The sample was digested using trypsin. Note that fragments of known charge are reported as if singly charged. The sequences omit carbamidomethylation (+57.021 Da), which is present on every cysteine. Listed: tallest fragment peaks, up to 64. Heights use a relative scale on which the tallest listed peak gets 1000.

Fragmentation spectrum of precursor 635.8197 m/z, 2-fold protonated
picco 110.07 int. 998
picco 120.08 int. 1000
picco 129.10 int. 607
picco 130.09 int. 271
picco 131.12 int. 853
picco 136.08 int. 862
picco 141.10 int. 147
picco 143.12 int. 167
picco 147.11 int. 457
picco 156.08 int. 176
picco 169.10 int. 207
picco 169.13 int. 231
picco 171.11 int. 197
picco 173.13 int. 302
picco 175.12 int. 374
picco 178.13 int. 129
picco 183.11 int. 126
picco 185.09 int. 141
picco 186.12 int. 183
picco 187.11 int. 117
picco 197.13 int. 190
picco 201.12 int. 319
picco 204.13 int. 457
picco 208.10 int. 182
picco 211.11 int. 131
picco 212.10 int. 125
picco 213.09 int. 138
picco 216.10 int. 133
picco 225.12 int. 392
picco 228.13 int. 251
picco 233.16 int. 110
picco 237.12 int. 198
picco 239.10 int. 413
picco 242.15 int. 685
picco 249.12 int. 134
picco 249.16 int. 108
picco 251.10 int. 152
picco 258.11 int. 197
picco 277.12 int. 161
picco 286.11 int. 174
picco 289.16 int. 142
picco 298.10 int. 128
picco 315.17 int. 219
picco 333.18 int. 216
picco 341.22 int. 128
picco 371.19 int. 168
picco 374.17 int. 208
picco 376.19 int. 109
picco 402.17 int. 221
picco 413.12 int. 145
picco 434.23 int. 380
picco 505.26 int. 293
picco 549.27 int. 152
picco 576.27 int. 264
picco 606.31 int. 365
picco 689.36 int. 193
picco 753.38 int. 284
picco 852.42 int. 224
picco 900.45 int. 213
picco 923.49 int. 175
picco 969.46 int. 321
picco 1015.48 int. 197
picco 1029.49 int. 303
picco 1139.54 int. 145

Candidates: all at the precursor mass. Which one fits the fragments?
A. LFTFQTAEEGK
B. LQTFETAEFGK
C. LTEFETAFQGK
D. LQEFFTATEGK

D = LQEFFTATEGK. b and y ions matched to peaks: 3 for A, 4 for B, 2 for C and 11 for D.

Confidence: 99%
Annotated peaks:
120.08  imm(F)
129.10  y(1)-H2O
130.09  y(1)-NH3
147.11  y(1)
186.12  y(2)-H2O
187.11  y(2)-NH3
204.13  y(2)
225.12  b(2)-NH3
242.15  b(2)
315.17  y(3)-H2O
333.18  y(3)
371.19  b(3)
434.23  y(4)
505.26  y(5)
606.31  y(6)
753.38  y(7)
900.45  y(8)
1029.49  y(9)
1139.54  y(10)-H2O